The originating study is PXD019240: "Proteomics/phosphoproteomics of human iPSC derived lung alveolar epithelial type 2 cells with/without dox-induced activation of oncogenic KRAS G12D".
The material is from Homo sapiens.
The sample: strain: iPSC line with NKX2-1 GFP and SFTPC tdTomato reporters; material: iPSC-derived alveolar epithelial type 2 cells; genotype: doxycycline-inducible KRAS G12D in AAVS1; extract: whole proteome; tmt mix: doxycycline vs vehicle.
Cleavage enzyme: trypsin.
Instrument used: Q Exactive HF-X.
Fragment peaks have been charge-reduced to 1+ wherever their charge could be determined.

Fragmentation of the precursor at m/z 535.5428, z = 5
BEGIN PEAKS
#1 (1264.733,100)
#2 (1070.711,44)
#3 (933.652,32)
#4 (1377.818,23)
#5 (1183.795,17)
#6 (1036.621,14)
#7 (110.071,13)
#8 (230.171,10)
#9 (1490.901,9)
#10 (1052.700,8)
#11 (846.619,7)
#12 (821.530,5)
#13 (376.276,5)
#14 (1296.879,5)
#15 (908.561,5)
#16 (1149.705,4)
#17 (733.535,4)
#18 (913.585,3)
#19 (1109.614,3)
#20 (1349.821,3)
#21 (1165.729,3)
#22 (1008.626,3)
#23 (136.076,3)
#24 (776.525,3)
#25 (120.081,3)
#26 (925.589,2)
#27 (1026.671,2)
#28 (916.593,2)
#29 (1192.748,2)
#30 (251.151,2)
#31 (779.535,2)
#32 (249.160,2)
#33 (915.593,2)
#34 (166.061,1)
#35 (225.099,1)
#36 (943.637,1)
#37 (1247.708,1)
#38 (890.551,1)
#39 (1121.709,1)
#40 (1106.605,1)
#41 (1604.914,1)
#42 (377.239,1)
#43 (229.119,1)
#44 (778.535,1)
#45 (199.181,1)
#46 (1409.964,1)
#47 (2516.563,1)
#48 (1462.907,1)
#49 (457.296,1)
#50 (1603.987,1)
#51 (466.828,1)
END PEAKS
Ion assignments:
  376.276 y1 +K(+229.16)
  733.535 y2 +K(+229.16)
  846.619 y3 +L
  933.652 y4 +S
  1070.711 y5 +H
  1183.795 y6 +I
  1296.879 y7 +I
  1409.964 y8 +I
  377.239 b1 +(+229.16)-F
  821.530 b3 +SK(+229.16)
  908.561 b4 +S
  1036.621 b5 +Q
  1149.705 b6 +L
  1264.733 b7 +D
  1377.818 b8 +I
  1490.901 b9 +I
  1603.987 b10 +I
  1052.700 y5-18
  890.551 b4-18
  1247.708 b7-17
  1008.626 a5
  1121.709 a6
  1349.821 a8
  1462.907 a9
  225.099 internal HS
  229.119 internal LD
  251.151 internal IH
  110.071 Imm-H
  120.081 Imm-F
  230.171 tag ion
Best candidate: (+229.16)-FSK(+229.16)SQLDIIIHSLK(+229.16)K(+229.16)
How sure: almost certain, 99%
Monoisotopic mass: 2672.6764 Da
Precursor mass error: +0.4 ppm
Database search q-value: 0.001
Protein: X-ray repair cross-complementing protein 5 (XRCC5, P13010)
Location: 142-156
Protein's organism: Homo sapiens